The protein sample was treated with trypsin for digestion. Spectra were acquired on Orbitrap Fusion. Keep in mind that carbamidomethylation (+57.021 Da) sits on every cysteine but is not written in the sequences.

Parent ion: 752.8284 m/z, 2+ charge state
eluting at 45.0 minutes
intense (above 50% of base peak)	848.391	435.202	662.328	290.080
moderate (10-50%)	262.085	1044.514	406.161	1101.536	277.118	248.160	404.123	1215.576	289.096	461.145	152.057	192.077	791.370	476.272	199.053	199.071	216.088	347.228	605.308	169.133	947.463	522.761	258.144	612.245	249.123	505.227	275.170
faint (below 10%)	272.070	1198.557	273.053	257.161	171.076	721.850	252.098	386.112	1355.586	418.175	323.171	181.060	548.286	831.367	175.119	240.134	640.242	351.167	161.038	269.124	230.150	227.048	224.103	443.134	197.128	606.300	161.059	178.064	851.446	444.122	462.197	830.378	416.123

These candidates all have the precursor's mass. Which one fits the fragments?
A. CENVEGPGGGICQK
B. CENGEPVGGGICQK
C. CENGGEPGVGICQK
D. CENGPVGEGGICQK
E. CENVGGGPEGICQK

Candidate D, CENGPVGEGGICQK. Matched fragment ions of the b and y series: 9 for A, 12 for B, 11 for C, 15 for D and 8 for E.

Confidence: confident, 99%
Explained peaks: internal PV-CO (169.133); internal PV (197.128); y(2)-H2O (257.161); y(2)-NH3 (258.144); a(2) (262.085); internal NGP (269.124); b(2)-H2O (272.070); y(2) (275.170); internal CQ (289.096); b(2) (290.080); b(3)-H2O (386.112); b(3) (404.123); y(3)-NH3 (418.175); y(3) (435.202); b(4)-H2O (443.134); b(4)-NH3 (444.122); b(4) (461.145); y(10)^2+ (522.761); y(4) (548.286); y(5) (605.308); b(6)-NH3 (640.242); y(6) (662.328); y(7) (791.370); y(8)-H2O (830.378); y(8)-NH3 (831.367); y(8) (848.391); y(9) (947.463); y(10) (1044.514); y(11) (1101.536); y(12)-NH3 (1198.557); y(12) (1215.576)